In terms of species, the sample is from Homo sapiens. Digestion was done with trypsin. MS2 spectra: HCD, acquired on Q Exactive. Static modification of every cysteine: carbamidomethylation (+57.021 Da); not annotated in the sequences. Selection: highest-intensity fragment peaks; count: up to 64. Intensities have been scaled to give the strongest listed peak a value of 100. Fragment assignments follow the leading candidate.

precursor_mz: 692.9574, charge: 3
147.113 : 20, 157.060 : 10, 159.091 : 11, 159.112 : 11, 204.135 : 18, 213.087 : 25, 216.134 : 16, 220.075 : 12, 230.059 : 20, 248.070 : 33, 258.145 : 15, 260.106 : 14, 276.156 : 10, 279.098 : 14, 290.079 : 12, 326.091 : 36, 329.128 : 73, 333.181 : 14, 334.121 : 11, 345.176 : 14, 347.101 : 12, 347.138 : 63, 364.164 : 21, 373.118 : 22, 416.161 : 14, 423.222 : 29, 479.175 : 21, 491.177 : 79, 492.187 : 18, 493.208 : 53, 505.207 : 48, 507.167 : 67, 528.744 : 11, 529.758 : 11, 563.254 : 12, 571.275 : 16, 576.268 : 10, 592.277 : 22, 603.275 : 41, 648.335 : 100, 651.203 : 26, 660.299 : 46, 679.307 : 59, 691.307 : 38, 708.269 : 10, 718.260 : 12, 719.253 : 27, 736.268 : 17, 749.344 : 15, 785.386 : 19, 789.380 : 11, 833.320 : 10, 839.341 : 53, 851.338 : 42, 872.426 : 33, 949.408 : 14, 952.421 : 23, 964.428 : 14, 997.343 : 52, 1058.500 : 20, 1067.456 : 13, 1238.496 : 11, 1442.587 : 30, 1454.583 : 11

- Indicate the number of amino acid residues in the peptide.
  Its length is 17 residues.

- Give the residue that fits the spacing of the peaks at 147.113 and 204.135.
  The separation is 57.022, consistent with glycine (G) at residue mass 57.021.

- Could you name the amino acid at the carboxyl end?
  Lysine [K].

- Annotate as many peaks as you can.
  {"y1": 147.113, "y2": 204.135, "y3": 333.181, "y4": 493.208, "y5": 592.277, "y6": 679.307, "y7": 839.341, "y8": 952.421, "y9": 1067.456, "y12": 1442.587, "y14++": 851.338, "int(CSV-H2O)": 329.128, "int(CEG)": 347.101, "int(CSV)": 347.138, "int(CPD)": 373.118, "int(PDYD)": 491.177, "int(CSVC)": 507.167}

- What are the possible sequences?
  KCSVCPDYDLCSVCEGK
Match confidence: 99%
Other candidates: none

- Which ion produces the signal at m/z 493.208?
  m/z 493.208 is assigned as y4, that is, the last 4 residues (CEGK), charge 1+.

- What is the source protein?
  Sequestosome-1 (SQSTM1, Q13501), residues 141 to 157.

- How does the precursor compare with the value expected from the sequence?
  Referenced to the computed m/z of 692.9546, the error is +4.0 ppm.

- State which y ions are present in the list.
  y1, y2, y3, y4, y5, y6, y7, y8, y9, y12 and y14.